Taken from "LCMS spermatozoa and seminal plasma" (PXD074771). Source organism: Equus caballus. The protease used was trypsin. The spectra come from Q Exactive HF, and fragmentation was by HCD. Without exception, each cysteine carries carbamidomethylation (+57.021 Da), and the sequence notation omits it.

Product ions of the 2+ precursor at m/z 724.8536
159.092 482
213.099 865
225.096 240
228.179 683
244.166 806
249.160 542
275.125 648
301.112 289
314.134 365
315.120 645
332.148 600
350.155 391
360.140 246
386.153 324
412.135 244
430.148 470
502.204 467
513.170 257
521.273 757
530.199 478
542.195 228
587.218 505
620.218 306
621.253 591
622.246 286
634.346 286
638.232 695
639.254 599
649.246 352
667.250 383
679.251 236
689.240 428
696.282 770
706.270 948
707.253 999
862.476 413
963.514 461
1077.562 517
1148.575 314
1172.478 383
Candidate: GAGDANTDLIGGYPK
Match confidence: 0.99
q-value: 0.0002 | Precursor neutral mass: 1447.693 Da | Order taken from the database: G1-D4, D8-L9, G11-Y13, P14-K15
Identified fragments:
y2 244.166
y5 521.273
y6 634.346
y8 862.476
y9 963.514
y10 1077.562
y11 1148.575
b4 301.112